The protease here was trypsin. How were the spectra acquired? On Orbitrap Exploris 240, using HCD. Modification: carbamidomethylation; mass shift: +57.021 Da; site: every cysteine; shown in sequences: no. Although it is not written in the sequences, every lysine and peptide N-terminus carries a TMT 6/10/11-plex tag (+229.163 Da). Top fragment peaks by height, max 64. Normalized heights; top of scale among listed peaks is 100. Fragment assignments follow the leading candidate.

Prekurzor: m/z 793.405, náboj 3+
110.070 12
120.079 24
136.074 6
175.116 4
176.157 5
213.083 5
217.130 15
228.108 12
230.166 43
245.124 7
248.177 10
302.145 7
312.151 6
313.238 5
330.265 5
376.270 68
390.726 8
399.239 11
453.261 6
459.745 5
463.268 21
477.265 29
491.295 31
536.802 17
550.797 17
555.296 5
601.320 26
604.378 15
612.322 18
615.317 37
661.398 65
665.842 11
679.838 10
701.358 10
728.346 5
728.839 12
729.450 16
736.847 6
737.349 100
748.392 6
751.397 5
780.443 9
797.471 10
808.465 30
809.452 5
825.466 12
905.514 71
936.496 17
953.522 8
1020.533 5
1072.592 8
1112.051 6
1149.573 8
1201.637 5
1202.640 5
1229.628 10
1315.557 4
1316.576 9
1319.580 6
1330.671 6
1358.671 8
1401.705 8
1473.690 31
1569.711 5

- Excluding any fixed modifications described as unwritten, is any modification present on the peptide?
  No modification to report.

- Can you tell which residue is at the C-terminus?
  Residue: lysine (K).

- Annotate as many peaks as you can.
  120.079 imm. F | 213.083 int. DP | 217.130 int. PF-CO | 230.166 cleaved tag | 245.124 int. PF | 302.145 int. PFG | 376.270 y1 | 453.261 y6++ | 477.265 b7++ | 491.295 y2 | 550.797 b8++ | 555.296 b3-NH3 | 604.378 y3 | 612.322 b4-NH3 | 615.317 b9++ | 661.398 y4 | 679.838 b10++ | 728.346 b11-H2O++ | 728.839 b11-NH3++ | 737.349 b11++ | 797.471 a6 | 808.465 y5 | 825.466 b6 | 905.514 y6 | 936.496 b7-NH3 | 953.522 b7 | 1020.533 y7 | 1149.573 y8 | 1201.637 a9 | 1202.640 a9 isotope | 1229.628 b9 | 1330.671 a10 | 1358.671 b10 | 1473.690 b11

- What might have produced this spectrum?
  GREGPVQFEEDPFGLDK
Confidence: near certain, 99%
Other contenders: none found

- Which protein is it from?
  SNW domain-containing protein 1 (Snw1, Q9CSN1), residues 487 to 503.

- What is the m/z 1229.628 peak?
  The m/z 1229.628 peak is b9, meaning the first 9 residues (GREGPVQFE), charge 1+.

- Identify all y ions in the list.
  y1, y2, y3, y4, y5, y6, y7 and y8.

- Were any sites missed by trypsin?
  Cleavage did not occur after R2; the total is 1.